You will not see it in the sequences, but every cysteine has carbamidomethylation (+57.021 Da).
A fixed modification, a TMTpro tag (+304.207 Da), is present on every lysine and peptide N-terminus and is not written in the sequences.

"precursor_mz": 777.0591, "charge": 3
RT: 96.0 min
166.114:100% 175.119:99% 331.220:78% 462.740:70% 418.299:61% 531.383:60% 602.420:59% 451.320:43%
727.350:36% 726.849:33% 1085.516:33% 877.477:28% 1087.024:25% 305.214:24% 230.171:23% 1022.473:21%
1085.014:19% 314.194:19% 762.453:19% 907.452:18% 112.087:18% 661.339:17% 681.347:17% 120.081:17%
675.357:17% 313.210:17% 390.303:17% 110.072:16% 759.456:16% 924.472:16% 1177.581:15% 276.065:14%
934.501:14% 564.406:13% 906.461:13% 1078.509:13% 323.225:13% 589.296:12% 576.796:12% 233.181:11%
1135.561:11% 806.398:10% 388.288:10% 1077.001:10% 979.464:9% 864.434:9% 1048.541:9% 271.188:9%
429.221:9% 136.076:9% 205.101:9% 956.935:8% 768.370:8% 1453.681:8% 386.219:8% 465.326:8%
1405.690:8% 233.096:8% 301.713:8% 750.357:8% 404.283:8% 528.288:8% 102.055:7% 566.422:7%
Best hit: LLACDGNEIDTMFVDRR - 99%
Molecular formula: C92[13C]7H162N26[15N]2O32S2; Theoretical neutral mass: 2328.1527 Da; Mass error: +1.2 ppm; Cleavages seen: 11 of 16; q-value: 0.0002; Protein match: Phosphatidylserine lipase ABHD16A (ABHD16A, O95870); Residues: 255-271; Species: Homo sapiens; Observed mass: 2328.155 Da; Stretches of unproven order: I9-D10, T11-D15
Assignments:
102.055: imm. E
112.087: imm. R-NH3
120.081: imm. F
166.114: y2(2+)
175.119: y1
205.101: int. TM-CO
233.096: int. TM
276.065: int. CD
305.214: intact tag
313.210: y2-H2O
314.194: y2-NH3
331.220: y2
390.303: a1
418.299: b1
429.221: y3-NH3
462.740: y7(2+)
528.288: y4-NH3
531.383: b2
576.796: y9(2+)
602.420: b3
675.357: y5-NH3
726.849: y12(2+)
727.350: y12(2+) iso1
762.453: b4
806.398: y6-NH3
877.477: b5
906.461: y7-H2O
907.452: y7-NH3
924.472: y7
934.501: b6
1022.473: y8-NH3
1048.541: b7
1135.561: y9-NH3
1177.581: b8
1405.690: b10

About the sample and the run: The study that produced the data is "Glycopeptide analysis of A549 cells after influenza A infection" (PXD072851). Host proteins cross-linked to influenza A haemagglutinin were knocked down by siRNA in A549 cells, and the effect on the host proteome and on haemagglutinin glycosylation after infection was measured. Full proteome and glycopeptide-enriched samples were TMT-labelled, pooled and pre-fractionated before LC-MS/MS; these runs are full-proteome fractions of one TMT set. The peptides come from proteins digested with trypsin. For these spectra the fragmentation method was HCD.